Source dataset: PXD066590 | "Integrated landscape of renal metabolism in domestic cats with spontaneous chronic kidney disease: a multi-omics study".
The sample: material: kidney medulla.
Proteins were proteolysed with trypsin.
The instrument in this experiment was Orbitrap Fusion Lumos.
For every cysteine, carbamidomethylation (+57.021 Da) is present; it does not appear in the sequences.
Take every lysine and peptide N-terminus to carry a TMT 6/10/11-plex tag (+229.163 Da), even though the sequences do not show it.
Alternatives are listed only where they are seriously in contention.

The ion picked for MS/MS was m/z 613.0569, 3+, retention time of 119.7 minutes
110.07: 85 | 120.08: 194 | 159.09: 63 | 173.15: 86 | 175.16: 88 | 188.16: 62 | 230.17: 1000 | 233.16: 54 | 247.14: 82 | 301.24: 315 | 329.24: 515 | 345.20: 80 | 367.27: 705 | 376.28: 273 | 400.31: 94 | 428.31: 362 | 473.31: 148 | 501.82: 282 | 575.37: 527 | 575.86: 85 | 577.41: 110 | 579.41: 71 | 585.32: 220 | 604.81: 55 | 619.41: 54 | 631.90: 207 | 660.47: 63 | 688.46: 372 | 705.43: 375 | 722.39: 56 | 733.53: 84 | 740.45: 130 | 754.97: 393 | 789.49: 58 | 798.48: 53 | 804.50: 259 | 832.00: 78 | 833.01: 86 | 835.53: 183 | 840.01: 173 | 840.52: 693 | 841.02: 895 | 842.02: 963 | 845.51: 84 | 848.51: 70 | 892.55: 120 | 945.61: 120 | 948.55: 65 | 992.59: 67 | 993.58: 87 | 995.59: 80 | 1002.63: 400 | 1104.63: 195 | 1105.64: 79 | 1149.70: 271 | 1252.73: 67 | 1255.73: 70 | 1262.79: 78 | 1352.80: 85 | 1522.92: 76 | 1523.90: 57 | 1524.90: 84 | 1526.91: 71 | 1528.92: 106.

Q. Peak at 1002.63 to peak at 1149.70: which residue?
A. A residue mass of 147.07, that of phenylalanine (F), matches the observed gap of 147.07.

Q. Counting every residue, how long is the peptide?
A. It contains 10 residues.

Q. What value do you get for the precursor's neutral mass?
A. Using (m/z − 1.00728) × 3, the mass is 1836.149 Da.

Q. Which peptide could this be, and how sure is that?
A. VVFIFGPDKK
How sure: secure

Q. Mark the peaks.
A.
376.28  y1
733.53  y2
367.27  y2++
945.61  y4
473.31  y4++
1002.63  y5
501.82  y5++
1149.70  y6
1262.79  y7
631.90  y7++
705.43  y8++
754.97  y9++
329.24  b1
428.31  b2
575.37  b3
688.46  b4
835.53  b5
892.55  b6
1104.63  b8
301.24  a1
400.31  a2
660.47  a4
247.14  VF internal
120.08  immonium F
230.17  intact tag

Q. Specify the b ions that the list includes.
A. b1, b2, b3, b4, b5, b6 and b8.

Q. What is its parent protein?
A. Peroxiredoxin-6 (PRDX6, A0ABI7WE97), residues 155 to 164.

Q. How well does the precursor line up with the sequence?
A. From the calculated m/z, 613.0567, an error of +0.4 ppm follows.

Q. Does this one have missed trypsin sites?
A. Number missed: 1, directly after K9.